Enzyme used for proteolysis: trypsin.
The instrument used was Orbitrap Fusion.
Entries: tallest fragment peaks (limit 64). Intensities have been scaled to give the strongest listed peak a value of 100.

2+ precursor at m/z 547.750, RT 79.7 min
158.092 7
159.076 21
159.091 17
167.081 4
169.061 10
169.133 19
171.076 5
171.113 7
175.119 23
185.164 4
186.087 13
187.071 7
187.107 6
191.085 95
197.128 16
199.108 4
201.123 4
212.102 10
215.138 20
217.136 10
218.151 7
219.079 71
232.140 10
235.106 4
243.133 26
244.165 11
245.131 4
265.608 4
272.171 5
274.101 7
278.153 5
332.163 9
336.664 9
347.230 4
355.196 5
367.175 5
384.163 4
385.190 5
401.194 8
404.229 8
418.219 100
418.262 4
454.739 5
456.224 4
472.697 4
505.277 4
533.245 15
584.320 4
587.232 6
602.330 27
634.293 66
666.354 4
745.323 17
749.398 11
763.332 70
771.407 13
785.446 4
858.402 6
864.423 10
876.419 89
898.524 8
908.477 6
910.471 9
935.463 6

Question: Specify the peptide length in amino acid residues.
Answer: Its length is 9 residues.

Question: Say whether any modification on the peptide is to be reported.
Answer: No modifications to list.

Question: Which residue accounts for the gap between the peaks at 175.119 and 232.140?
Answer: Peak-to-peak difference 57.021; matches glycine (G), residue mass 57.021.

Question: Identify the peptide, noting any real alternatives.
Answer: SMLETDWGR
Confidence: 99%

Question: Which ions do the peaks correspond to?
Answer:
175.119  y1 +R
232.140  y2 +G
418.219  y3 +W
533.245  y4 +D
634.293  y5 +T
763.332  y6 +E
876.419  y7 +L
219.079  b2 +SM
332.163  b3 +L
158.092  y1-NH3
401.194  y3-NH3
745.323  y6-H2O
858.402  y7-H2O
191.085  a2
215.138  internal LE-CO
217.136  internal ML-CO
243.133  internal LE
245.131  internal ML
159.091  imm(W)